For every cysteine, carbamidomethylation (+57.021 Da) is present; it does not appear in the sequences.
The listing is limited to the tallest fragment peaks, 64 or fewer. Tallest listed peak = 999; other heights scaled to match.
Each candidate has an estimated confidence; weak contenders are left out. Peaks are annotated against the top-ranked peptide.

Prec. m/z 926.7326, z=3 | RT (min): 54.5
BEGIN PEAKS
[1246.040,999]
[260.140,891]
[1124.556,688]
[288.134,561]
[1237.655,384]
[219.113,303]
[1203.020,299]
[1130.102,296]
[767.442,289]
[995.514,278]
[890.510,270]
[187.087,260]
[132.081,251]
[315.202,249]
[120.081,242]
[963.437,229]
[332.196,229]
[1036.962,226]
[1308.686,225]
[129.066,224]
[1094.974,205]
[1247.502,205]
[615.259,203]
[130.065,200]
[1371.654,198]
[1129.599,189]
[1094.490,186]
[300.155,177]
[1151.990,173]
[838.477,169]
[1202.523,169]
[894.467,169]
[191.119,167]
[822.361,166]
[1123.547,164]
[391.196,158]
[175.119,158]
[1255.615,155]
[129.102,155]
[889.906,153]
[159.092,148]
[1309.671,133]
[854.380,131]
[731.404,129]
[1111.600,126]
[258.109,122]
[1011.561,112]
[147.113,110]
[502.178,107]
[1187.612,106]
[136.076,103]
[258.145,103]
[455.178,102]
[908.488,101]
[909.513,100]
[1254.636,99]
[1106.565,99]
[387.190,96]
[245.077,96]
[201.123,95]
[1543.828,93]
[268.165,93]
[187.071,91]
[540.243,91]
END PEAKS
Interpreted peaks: 1246.040 [y(22)^2]; 260.140 [a(2)]; 288.134 [b(2)]; 1203.020 [y(21)^2 isotope]; 120.081 [F immonium]; 963.437 [y(17)^2]; 1036.962 [y(18)^2]; 1094.490 [y(19)^2]; 1151.990 [y(20)^2]; 1202.523 [y(21)^2]; 822.361 [y(7)]; 129.102 [y(1)-18]; 889.906 [y(16)^2]; 159.092 [W immonium]; 854.380 [y(15)^2]; 147.113 [y(1)]; 258.145 [y(2)-18]; 387.190 [y(3)-18]
Peptide call: TWSTDDFFAGLREEGEDSMAQEEK 0.90
Molecular formula: C118H172N30O46S | Monoisotopic mass: 2777.1763 Da | Precursor mass error: -0.1 ppm | Intensity explained: 37% | Source protein: WD repeat-containing protein 55 (WDR55, Q9H6Y2) | Location: 352-375 | Protein's organism: Homo sapiens | Observed mass: 2777.176 Da

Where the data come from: Taxonomy: Homo sapiens. Protease used: trypsin. The experiment used HCD for fragmentation.